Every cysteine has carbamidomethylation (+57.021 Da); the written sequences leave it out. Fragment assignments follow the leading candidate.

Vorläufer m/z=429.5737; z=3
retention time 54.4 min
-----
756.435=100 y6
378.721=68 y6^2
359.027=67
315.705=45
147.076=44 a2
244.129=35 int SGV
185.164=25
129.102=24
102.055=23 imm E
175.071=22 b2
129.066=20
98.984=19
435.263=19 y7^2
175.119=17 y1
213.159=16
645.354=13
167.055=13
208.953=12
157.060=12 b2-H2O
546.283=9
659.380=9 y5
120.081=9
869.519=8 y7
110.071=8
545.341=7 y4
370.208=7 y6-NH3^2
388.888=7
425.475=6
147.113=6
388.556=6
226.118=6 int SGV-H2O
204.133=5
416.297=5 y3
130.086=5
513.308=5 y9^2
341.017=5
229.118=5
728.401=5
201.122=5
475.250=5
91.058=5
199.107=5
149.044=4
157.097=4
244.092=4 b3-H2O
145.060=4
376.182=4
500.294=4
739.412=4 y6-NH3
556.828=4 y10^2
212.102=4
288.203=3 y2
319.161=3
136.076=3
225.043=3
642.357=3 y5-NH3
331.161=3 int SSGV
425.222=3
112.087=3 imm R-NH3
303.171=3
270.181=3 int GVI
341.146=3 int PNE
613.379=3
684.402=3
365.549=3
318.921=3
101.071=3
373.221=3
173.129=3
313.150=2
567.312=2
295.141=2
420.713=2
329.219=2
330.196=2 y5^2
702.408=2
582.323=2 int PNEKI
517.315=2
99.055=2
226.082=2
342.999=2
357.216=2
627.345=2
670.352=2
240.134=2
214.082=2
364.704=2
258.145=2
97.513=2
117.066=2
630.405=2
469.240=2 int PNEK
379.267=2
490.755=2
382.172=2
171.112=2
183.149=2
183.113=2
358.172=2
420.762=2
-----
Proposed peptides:
1. SSSGVIPNEKIR (very strong, 99%)
Elemental formula: C54H95N17O19
Monoisotopic mass: 1285.6990 Da
Share of listed intensity explained: 48%
Protein: Elongation factor G, mitochondrial (GFM1, Q96RP9)
Organism: Homo sapiens
Precursor neutral mass: 1285.699 Da
Peptide ends: one end was not made by the enzyme
Residues the ladder does not order: G4-V5

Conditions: Species listed for the study: Homo sapiens and Mus musculus. Digestion of the proteins employed trypsin. Instrument for these spectra: Q Exactive.